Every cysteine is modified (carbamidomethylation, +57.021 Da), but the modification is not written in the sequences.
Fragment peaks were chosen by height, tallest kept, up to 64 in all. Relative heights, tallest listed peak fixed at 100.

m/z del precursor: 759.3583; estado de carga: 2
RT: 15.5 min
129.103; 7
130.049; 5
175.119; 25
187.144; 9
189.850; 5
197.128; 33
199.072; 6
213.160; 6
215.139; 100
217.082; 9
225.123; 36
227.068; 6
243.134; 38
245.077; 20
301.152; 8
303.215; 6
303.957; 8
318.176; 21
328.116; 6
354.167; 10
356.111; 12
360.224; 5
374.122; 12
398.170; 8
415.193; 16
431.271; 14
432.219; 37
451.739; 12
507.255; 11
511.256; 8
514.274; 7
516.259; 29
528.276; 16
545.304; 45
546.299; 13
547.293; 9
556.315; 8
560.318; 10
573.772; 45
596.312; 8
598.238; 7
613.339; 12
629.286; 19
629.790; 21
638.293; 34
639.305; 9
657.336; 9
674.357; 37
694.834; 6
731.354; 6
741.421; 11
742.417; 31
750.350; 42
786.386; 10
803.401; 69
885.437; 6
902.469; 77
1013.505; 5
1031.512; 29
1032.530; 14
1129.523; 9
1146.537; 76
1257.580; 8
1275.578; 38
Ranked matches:
* ELEN(deam)EVENEQKR (prob. 0.99)
Mods: deamidation on N4 | Calculated monoisotopic mass: 1516.7005 Da | Precursor mass error: +1.0 ppm | Backbone bonds with an ion: 11 of 11 | Neutral mass: 1516.702 Da | Residues whose order the peaks leave open: none
Assigned peaks:
129.103; 7 <?>
130.049; 5 <?>
175.119; 25 <y1+>
187.144; 9 <?>
189.850; 5 <?>
197.128; 33 <?>
199.072; 6 <?>
213.160; 6 <?>
215.139; 100 <a2+>
217.082; 9 <int EN(deam)-CO>
225.123; 36 <b2-H2O+>
227.068; 6 <int EN(deam)-H2O>
243.134; 38 <b2+>
245.077; 20 <int EN(deam)>
301.152; 8 <?>
303.215; 6 <y2+>
303.957; 8 <?>
318.176; 21 <?>
328.116; 6 <?>
354.167; 10 <b3-H2O+>
356.111; 12 <int EN(deam)E-H2O>
360.224; 5 <?>
374.122; 12 <int EN(deam)E>
398.170; 8 <?>
415.193; 16 <?>
431.271; 14 <y3+>
432.219; 37 <?>
451.739; 12 <y7++>
507.255; 11 <y8-H2O++>
511.256; 8 <?>
514.274; 7 <?>
516.259; 29 <y8++>
528.276; 16 <?>
545.304; 45 <?>
546.299; 13 <?>
547.293; 9 <?>
556.315; 8 <?>
560.318; 10 <y4+>
573.772; 45 <y9++>
596.312; 8 <?>
598.238; 7 <b5-H2O+>
613.339; 12 <?>
629.286; 19 <y10-H2O++>
629.790; 21 <y10-H2O++ iso1>
638.293; 34 <y10++>
639.305; 9 <?>
657.336; 9 <y5-NH3+>
674.357; 37 <y5+>
694.834; 6 <y11++>
731.354; 6 <?>
741.421; 11 <?>
742.417; 31 <?>
750.350; 42 <p-H2O++>
786.386; 10 <?>
803.401; 69 <y6+>
885.437; 6 <y7-NH3+>
902.469; 77 <y7+>
1013.505; 5 <y8-H2O+>
1031.512; 29 <y8+>
1032.530; 14 <?>
1129.523; 9 <?>
1146.537; 76 <y9+>
1257.580; 8 <y10-H2O+>
1275.578; 38 <y10+>

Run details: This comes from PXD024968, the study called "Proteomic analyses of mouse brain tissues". The sample was sourced from Mus musculus. Protease used: trypsin. Instrument: Q Exactive HF; fragmentation: HCD.